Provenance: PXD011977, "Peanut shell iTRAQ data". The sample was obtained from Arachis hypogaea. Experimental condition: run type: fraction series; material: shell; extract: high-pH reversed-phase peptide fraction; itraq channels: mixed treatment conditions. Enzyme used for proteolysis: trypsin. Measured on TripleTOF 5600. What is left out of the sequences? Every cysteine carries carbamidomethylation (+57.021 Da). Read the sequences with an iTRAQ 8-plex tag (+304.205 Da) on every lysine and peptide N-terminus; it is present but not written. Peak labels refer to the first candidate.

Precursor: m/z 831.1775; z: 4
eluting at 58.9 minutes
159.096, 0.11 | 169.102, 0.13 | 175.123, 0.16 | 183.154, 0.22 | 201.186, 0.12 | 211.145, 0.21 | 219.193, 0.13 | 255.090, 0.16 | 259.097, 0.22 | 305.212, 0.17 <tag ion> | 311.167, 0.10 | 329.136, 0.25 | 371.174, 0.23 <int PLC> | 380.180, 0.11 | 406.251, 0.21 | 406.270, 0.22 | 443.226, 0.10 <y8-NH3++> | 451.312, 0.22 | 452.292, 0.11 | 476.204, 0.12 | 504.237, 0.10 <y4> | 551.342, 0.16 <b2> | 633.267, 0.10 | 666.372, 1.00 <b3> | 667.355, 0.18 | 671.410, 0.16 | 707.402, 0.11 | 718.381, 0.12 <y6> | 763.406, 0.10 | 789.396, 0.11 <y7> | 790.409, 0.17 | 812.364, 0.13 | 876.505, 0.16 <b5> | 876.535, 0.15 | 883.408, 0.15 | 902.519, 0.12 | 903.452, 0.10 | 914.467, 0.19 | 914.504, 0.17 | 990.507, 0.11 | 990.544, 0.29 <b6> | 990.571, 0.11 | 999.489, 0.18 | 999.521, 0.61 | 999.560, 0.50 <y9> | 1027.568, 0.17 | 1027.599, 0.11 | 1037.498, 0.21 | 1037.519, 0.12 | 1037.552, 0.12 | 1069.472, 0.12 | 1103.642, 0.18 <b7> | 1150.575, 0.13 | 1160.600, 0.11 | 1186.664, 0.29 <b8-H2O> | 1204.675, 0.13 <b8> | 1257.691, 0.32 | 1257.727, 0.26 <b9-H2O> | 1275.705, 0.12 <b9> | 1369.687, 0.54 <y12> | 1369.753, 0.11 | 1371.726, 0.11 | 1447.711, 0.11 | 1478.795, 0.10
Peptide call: FVDPLNLTAMACPAFPLCPLAITEAER
Certainty: fairly confident
Mods: only the fixed ones; Elemental formula: C142[13C]7H237N36[15N]O42S3; Calculated mass: 3320.6914 Da; Explained intensity: 37%; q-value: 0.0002; Protein match: Sulfite reductase [ferredoxin], chloroplastic (Ahy_B03g067018, A0A445A5G2); Observed mass: 3320.681 Da; Order taken from the database: F1-V2, P4-L5, M10-F15, P16-C18, P19-L20, I22-T23, E24-R27